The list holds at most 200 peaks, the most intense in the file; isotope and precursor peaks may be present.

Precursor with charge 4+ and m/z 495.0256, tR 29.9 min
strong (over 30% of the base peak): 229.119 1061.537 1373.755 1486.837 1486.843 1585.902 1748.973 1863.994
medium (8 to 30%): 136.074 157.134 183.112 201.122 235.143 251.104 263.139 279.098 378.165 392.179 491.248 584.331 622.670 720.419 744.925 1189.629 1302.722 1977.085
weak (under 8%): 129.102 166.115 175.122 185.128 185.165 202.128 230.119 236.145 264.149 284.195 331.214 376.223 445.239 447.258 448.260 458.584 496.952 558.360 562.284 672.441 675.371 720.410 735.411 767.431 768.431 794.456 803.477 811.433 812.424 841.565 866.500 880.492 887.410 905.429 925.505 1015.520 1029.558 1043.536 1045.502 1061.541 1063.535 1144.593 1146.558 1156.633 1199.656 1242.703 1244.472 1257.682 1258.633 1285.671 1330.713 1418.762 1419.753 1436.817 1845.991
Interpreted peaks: immonium Y = 136.074; internal-LA-CO = 157.134; y2 2+ = 166.115; y1 = 175.122; internal-LA = 185.128; a2 = 201.122; a2 13C = 202.128; b2 = 229.119; internal-YV-CO = 235.143; internal-YV-CO 13C = 236.145; internal-DY-CO = 251.104; internal-YV = 263.139; internal-DY = 279.098; internal-VLA = 284.195; y2 = 331.214; internal-YVL = 376.223; internal-DYV = 378.165; b3 = 392.179; internal-YVLA = 447.258; y11 3+ = 458.584; b4 = 491.248; b6 = 675.371; y5 = 720.419; y12-NH3 2+ = 735.411; y8-H2O = 1043.536; y8 = 1061.537; y9 = 1189.629; b11 = 1257.682; y10-NH3 = 1285.671; y10 = 1302.722; y11 = 1373.755; y12 = 1486.837; y13 = 1585.902; y14 = 1748.973; y15-H2O = 1845.991; y15 = 1863.994; precursor = 1977.085
Best hit: LDYVLALKPEDFLERR (near certain)
Theoretical neutral mass: 1976.0731 Da | Precursor mass error: +0.1 ppm | Intensity explained: 78% | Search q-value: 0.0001

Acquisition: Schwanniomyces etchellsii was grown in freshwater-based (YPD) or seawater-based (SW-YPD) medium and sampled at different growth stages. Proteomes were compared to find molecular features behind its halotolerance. Sample conditions: organism: Schwanniomyces etchellsii; strain: CECT 11406; material: yeast cells. Peptides were generated by digestion with trypsin. MS instrument: TripleTOF 6600+.